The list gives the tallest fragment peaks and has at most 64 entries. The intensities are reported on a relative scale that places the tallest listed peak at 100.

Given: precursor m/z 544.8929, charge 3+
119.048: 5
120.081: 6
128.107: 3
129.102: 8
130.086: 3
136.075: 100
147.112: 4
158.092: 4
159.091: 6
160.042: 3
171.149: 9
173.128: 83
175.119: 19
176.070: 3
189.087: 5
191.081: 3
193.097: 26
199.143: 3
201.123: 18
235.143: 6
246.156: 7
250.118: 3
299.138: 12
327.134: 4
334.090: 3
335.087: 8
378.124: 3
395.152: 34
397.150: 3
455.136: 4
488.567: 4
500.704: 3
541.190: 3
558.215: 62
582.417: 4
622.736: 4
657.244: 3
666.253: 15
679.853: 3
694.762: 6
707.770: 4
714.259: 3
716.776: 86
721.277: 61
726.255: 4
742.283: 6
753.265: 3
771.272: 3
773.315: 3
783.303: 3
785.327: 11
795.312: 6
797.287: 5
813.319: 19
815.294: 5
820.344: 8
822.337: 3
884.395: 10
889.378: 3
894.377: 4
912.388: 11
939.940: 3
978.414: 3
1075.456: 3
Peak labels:
Imm-Y: 136.075
y1-NH3: 158.092
a2: 173.128
y1: 175.119
int(TS): 189.087
b2: 201.123
y2: 246.156
int(YY-CO): 299.138
int(YY): 327.134
y3-NH3: 378.124
y3: 395.152
int(TSED[+21.9819]): 455.136
y4-NH3: 541.190
y4: 558.215
y10^2: 622.736
y11-H2O^2: 657.244
y11^2: 666.253
y12-H2O^2: 707.770
y12^2: 716.776
y5: 721.277
b7: 742.283
y13^2: 773.315
a8: 785.327
b8-H2O: 795.312
b8: 813.319
y6: 820.344
a9: 884.395
b9-H2O: 894.377
b9: 912.388
y8: 978.414
b10: 1075.456
Top hit: SLTSEDSAVYYC[+45.9877]AR, carrying a sodium ion in place of a proton (+21.982 Da) at an undetermined site - very likely, 90%

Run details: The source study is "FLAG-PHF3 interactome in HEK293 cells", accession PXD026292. Sample from Homo sapiens. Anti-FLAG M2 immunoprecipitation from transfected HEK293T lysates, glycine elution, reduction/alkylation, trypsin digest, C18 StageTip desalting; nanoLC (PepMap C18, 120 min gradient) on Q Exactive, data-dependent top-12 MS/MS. Proteolysis was carried out with trypsin. These are HCD spectra acquired on Q Exactive.